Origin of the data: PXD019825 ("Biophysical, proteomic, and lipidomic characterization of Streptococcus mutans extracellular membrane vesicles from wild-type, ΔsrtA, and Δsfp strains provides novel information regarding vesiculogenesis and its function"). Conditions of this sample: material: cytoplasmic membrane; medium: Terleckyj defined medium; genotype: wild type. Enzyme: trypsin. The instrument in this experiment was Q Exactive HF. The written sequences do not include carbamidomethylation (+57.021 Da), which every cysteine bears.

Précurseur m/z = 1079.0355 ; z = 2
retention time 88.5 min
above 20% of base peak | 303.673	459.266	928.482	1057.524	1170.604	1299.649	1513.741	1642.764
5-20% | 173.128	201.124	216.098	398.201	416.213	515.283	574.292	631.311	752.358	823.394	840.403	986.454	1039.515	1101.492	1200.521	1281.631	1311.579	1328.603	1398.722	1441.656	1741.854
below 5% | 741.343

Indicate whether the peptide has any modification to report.
Yes, this peptide has deamidation on N16.

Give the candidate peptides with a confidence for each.
SISQVEDVELEPSLGN[+0.9840]GGLGR
Confidence in the match: confident

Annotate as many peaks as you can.
459.266 → y5
574.292 → y6
631.311 → y7
928.482 → y10
1057.524 → y11
1170.604 → y12
1299.649 → y13
1398.722 → y14
1513.741 → y15
1741.854 → y17
201.124 → b2
416.213 → b4
515.283 → b5
1039.515 → y11-18
1281.631 → y13-18
398.201 → b4-18
741.343 → b7-18
840.403 → b8-18
173.128 → a2
216.098 → internal-SQ

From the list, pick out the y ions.
y5, y6, y7, y10, y11, y12, y13, y14, y15 and y17.

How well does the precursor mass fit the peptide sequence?
-1.5 ppm, based on a calculated m/z of 1079.0371.

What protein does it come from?
Alpha-1,4 glucan phosphorylase (glgP, A0AAX1K2T9), residues 88 to 108.